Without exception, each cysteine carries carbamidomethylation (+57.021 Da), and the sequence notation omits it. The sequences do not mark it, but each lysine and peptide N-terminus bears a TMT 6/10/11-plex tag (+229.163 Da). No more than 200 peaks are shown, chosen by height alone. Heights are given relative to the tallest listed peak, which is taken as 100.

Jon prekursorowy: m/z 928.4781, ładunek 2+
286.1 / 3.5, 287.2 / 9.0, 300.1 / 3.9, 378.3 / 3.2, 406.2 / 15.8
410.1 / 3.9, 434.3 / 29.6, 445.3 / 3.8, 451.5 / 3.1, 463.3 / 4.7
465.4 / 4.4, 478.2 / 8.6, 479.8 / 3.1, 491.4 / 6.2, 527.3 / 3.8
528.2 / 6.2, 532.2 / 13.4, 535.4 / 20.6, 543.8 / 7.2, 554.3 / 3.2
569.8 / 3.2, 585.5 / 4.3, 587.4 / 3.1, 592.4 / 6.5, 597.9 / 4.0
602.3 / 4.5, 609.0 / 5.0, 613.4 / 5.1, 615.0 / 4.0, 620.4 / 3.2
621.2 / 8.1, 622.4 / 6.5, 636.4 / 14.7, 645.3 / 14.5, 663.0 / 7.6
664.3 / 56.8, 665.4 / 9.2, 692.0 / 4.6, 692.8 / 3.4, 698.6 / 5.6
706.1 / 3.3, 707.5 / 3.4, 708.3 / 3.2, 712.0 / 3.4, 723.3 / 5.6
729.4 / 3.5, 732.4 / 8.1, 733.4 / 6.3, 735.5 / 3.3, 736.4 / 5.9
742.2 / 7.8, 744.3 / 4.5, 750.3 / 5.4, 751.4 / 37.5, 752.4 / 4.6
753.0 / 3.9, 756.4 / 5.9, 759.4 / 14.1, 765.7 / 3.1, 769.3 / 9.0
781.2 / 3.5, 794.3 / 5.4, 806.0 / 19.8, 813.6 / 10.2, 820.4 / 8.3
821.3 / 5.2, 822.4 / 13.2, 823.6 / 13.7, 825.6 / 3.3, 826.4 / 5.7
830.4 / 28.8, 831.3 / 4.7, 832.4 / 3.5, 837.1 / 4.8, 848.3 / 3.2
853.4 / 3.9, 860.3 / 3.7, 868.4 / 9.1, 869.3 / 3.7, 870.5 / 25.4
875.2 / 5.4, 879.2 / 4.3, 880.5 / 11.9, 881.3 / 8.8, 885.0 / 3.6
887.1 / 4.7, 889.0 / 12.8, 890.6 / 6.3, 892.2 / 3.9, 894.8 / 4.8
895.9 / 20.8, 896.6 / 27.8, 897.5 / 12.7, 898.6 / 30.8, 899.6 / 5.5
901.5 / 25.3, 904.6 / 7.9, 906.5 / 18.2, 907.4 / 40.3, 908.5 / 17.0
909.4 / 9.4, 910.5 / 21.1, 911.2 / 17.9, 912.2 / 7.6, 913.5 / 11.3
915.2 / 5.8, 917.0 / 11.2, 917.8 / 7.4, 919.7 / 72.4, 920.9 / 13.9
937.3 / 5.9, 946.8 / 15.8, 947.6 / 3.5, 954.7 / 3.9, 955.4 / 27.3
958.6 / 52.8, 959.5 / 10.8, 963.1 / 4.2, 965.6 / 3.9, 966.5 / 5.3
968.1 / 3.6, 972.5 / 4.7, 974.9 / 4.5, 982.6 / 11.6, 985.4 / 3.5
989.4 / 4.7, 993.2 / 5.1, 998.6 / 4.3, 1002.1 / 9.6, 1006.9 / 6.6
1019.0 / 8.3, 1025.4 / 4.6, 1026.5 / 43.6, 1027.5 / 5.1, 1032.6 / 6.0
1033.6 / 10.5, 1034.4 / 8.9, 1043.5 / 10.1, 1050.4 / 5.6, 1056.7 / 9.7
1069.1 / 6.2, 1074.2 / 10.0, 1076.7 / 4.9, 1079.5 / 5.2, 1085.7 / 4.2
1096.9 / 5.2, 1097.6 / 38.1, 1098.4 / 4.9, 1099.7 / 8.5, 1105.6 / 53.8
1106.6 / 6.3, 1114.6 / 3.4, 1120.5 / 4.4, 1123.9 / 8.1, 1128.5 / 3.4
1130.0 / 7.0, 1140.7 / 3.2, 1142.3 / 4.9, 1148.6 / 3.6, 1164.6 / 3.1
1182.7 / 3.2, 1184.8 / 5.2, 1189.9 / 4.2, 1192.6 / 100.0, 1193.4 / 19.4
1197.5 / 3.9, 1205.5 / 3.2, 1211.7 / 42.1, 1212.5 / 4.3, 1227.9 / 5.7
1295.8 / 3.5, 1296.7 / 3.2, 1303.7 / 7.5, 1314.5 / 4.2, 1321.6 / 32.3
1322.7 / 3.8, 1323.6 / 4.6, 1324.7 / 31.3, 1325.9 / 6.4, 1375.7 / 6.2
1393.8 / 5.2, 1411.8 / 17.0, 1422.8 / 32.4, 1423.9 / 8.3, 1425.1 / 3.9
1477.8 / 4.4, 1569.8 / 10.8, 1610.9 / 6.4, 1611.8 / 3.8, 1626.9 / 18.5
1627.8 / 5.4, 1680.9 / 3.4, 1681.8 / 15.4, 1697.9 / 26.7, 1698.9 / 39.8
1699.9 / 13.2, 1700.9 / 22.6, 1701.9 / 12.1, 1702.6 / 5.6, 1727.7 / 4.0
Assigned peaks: 287.2 -> b1, 406.2 -> a2, 434.3 -> b2, 445.3 -> y4, 532.2 -> y5, 535.4 -> b3, 636.4 -> a4, 645.3 -> y6, 664.3 -> b4, 665.4 -> b4 isotope, 751.4 -> b5, 752.4 -> b5 isotope, 759.4 -> y7, 830.4 -> y8, 831.3 -> y8 isotope, 870.5 -> a6, 880.5 -> b6-H2O, 898.6 -> b6, 899.6 -> b6 isotope, 901.5 -> y9, 919.7 -> precursor-H2O++, 955.4 -> b7, 958.6 -> y10, 959.5 -> y10 isotope, 1026.5 -> b8, 1027.5 -> b8 isotope, 1079.5 -> b9-H2O, 1097.6 -> b9, 1105.6 -> y11, 1106.6 -> y11 isotope, 1192.6 -> y12, 1211.7 -> b10, 1212.5 -> b10 isotope, 1303.7 -> y13-H2O, 1321.6 -> y13, 1322.7 -> y13 isotope, 1324.7 -> b11, 1325.9 -> b11 isotope, 1411.8 -> b12, 1422.8 -> y14, 1423.9 -> y14 isotope, 1569.8 -> y15, 1610.9 -> b14, 1611.8 -> b14 isotope, 1681.8 -> b15
Best candidate: GFTESFGAANISQAAR
ID confidence: 0.99
Modifications: only the fixed ones | Elemental formula: C78[13C]4H127N22[15N]O26 | Theoretical neutral mass: 1854.9427 Da | Mass error: -0.6 ppm | Bond coverage: 14 of 15 | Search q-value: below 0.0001 | Neutral mass: 1854.942 Da

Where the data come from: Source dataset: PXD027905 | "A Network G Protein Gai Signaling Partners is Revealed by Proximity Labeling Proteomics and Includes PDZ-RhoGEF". The specimen is from Homo sapiens. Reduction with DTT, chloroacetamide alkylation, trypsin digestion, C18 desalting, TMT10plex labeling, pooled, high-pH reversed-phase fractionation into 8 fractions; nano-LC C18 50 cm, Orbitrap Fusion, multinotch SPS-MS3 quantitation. Digestion was done with trypsin. Run on Orbitrap Fusion, fragmented with CID. Expect fragment mass errors of up to 0.5 m/z.